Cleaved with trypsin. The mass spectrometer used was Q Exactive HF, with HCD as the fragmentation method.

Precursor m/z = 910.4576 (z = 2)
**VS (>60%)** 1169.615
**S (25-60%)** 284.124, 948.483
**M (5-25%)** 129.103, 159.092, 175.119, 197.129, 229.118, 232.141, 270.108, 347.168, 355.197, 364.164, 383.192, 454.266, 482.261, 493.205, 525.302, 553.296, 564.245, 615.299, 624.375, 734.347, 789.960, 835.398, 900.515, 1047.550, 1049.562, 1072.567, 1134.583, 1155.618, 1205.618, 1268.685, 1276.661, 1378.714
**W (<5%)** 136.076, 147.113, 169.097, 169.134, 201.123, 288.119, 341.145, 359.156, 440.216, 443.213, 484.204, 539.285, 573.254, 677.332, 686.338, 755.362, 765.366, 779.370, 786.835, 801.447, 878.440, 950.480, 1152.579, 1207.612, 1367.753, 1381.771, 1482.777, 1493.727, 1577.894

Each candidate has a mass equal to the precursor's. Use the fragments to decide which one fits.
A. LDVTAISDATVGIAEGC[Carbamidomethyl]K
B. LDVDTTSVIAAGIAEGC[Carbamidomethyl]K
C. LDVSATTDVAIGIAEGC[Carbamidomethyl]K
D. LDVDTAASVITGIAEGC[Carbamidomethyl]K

Final answer: D, LDVDTAASVITGIAEGC[Carbamidomethyl]K. The number of matched b and y ions is 7 for A, 9 for B, 7 for C and 16 for D.

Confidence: 99%
Labelled peaks: y9 at 948.483, y11 at 1134.583, y8 at 835.398, y12 at 1205.618, y7 at 734.347, y5 at 564.245, y10 at 1047.550, y13 at 1276.661, y3 at 364.164, b2 at 229.118, y1-H2O at 129.103, y4 at 493.205, int. DTA-H2O at 270.108, b6 at 615.299, int. DTAA at 359.156, b4 at 443.213, y1 at 147.113, b7 at 686.338, int. DTA at 288.119, a2 at 201.123, y6 at 677.332, b8-H2O at 755.362